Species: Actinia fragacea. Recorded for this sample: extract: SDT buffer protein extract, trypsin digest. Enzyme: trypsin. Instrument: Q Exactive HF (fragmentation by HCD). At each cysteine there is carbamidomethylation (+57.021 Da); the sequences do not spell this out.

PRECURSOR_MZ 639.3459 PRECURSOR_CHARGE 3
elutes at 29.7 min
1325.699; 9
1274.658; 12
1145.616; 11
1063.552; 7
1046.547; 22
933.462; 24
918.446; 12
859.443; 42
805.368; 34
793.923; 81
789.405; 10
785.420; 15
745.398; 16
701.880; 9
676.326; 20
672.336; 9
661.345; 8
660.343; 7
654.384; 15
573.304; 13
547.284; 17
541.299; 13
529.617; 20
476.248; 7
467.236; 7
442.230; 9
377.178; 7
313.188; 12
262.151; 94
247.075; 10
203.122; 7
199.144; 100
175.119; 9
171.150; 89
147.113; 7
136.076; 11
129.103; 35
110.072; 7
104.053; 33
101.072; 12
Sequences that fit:
  VVMPSKEVIKEEAVDSR (firm)
Mods: none
Error: +3.9 ppm
Explained intensity: 80%
Bonds covered: 15 of 16
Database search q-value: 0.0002
Protein match: Microtubule-associated protein futsch-like (LOC116298974, A0A6P8ICI1)
Protein positions: 145-161
Observed mass: 1915.016 Da
Fragment ions:
- M immonium, 104.05
- a2, 171.15
- y1, 175.12
- b2, 199.14
- y2, 262.15
- int. PSK, 313.19
- y3, 377.18
- int. PSKE, 442.23
- y8²⁺, 467.24
- y4, 476.25
- y14³⁺, 529.62
- int. PSKEV, 541.30
- y5, 547.28
- int. PSKEVI, 654.38
- y6, 676.33
- y12²⁺, 701.88
- y13²⁺, 745.40
- y14²⁺, 793.92
- y7, 805.37
- y15²⁺, 859.44
- y8, 933.46
- y9, 1046.55
- y10, 1145.62
- y11, 1274.66